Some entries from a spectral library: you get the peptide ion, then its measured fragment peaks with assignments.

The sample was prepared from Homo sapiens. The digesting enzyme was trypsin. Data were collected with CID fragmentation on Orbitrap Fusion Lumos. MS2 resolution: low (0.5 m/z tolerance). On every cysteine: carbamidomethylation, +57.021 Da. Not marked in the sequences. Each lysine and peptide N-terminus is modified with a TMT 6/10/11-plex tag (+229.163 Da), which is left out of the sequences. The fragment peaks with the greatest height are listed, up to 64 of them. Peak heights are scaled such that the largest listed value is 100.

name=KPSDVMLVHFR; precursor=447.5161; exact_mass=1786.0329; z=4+
m/z;RelativeIntensity (%);ion
803.43;1;
802.52;1;
737.35;1;
736.43;1;
730.36;1;
729.41;2;
691.29;1;
673.45;1;
672.43;11;
671.40;14;y(5)
665.38;21;b(8)²⁺
658.37;3;
617.51;2;
616.45;10;
615.75;77;b(7)²⁺
601.53;8;
587.46;2;b(1)
559.42;100;
558.65;72;b(6)²⁺ or y(4)
545.18;9;
544.23;5;
537.38;2;
494.36;8;
493.56;77;b(5)²⁺
489.72;7;
484.27;2;
474.48;2;
461.22;2;
460.27;17;
459.29;37;y(3)
458.47;2;
443.84;7;b(4)²⁺
441.98;5;
438.87;6;
435.86;8;
434.96;2;
433.58;2;
432.13;7;
431.25;2;
429.91;5;
425.53;1;
424.33;1;
410.62;2;
408.06;9;
403.54;8;
402.28;4;
401.64;3;
395.01;1;
386.31;3;b(3)²⁺
377.22;1;
376.34;2;
373.32;2;
372.49;1;
369.31;1;
343.98;2;
342.61;2;
336.44;9;y(5)²⁺
323.15;3;
322.21;12;y(2)
294.38;8;b(1)²⁺
279.95;12;y(4)²⁺
231.17;2;
230.30;17;y(3)²⁺
175.11;3;y(1)
//
Probability: 99%